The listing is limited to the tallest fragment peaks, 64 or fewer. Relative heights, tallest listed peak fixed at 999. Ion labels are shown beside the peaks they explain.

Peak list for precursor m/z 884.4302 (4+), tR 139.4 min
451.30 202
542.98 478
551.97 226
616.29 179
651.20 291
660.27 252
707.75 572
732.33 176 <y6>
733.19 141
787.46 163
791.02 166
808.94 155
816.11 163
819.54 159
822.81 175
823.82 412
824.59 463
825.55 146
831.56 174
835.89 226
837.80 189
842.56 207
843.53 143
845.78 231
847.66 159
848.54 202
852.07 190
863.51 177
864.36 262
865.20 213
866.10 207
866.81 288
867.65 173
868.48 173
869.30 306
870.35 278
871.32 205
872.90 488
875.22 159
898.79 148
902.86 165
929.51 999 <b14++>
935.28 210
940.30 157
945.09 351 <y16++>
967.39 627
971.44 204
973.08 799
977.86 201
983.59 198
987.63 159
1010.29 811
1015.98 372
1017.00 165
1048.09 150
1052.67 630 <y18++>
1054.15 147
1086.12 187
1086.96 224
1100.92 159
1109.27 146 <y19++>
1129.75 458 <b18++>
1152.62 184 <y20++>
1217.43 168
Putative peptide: [TMTpro]-ELLVETLESLNTPNEAEAHS[Phospho]IQLENDEI
Confidence: moderate, 80%
Runners-up: [TMTpro]-ELLVETLESLNT[Phospho]PNEAEAHSIQLENDEI, very low, 5%
Too few site-determining ions to place the modification firmly.
Protein's organism: Mus musculus

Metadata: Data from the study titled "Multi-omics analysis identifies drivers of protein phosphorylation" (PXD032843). Taxon: Mus musculus. Conditions of this sample: strain: Collaborative Cross strains (mixed in multiplex); material: kidney; treatment: fasted 6 hours; extract: Fe-NTA phosphopeptide enrichment; multiplexed samples: male and female mice of 58 Collaborative Cross strains plus pooled reference. The proteins were cleaved with trypsin. Fragmentation by CID. Fragments were measured at unit resolution, so match them within 0.5 m/z.